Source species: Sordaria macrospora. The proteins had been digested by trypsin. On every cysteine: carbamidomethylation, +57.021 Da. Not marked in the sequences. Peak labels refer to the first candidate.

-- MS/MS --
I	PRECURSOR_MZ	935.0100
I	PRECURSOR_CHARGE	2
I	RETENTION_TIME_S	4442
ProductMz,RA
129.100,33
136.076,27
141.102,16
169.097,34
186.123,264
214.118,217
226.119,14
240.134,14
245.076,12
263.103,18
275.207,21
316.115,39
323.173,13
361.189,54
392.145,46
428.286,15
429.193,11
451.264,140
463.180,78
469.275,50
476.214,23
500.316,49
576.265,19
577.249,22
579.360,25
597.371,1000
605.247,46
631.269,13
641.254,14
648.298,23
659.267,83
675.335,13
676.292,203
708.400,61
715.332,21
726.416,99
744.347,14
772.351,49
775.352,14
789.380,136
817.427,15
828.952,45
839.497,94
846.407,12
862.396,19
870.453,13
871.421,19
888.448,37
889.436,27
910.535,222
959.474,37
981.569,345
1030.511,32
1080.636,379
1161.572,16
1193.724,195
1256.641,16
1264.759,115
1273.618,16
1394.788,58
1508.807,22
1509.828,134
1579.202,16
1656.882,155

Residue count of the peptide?
Peptide length = 17 residues.

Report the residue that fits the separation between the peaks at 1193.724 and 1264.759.
Gap: 71.035 | Match: alanine (A) | Residue mass: 71.037

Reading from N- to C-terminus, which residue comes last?
The residue is lysine (K).

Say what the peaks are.
y(2) +KK (275.21) | y(4) +PQ (500.32) | y(5) +P (597.37) | y(6) +E (726.42) | y(7) +L (839.50) | y(8) +A (910.54) | y(9) +A (981.57) | y(10) +V (1080.64) | y(11) +I (1193.72) | y(12) +A (1264.76) | b(2) +NV (214.12) | b(3) +F (361.19) | b(4) +D (476.21) | b(5) +E (605.25) | b(6) +A (676.29) | b(7) +I (789.38) | b(8) +V (888.45) | b(9) +A (959.47) | b(10) +A (1030.51) | y(6)-H2O (708.40) | b(6)-NH3 (659.27) | b(7)-NH3 (772.35) | b(8)-NH3 (871.42) | a(2) (186.12) | a(6) (648.30) | int. PQ (226.12) | int. DE (245.08) | int. FD (263.10) | int. DEA (316.12) | int. PPQ (323.17) | int. FDE (392.15) | int. PPQK (451.26) | int. FDEA (463.18)

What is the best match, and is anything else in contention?
1. NVFDEAIVAALEPPQKK (confidence 99%)

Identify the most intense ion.
The peak at m/z 597.371 is y(5): the last 5 residues (PPQKK), charge 1+.

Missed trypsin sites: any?
1 in total, after K16.